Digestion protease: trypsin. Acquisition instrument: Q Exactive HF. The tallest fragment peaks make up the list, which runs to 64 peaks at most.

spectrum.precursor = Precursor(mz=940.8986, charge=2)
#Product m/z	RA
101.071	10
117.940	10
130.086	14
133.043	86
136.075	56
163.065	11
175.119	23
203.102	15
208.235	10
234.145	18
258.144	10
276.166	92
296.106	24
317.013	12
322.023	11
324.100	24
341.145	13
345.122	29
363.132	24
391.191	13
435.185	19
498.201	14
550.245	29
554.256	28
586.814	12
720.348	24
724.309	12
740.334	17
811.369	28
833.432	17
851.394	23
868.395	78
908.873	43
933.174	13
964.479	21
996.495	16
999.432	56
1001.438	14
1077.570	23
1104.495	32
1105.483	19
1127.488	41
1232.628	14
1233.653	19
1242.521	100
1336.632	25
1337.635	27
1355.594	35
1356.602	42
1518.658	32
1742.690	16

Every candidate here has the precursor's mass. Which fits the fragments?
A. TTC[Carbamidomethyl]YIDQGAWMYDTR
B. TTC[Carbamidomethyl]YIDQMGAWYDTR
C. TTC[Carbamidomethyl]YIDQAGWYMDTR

Choice B, TTC[Carbamidomethyl]YIDQMGAWYDTR. Counting the matched b and y ions gives 11 for A, 14 for B and 10 for C.

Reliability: 99%
Fragment annotation: y10 = 1242.521; y2 = 276.166; imm C(cam) = 133.043; y7 = 868.395; y8 = 999.432; imm Y = 136.075; y11+i = 1356.602; y9 = 1127.488; y11 = 1355.594; y12 = 1518.658; b3-H2O = 345.122; y4 = 554.256; y6 = 811.369; int C[Carbamidomethyl]Y = 324.100; b3 = 363.132; int C[Carbamidomethyl]Y-CO = 296.106; y1 = 175.119; y5 = 740.334; b2 = 203.102; y3 = 391.191; imm Q = 101.071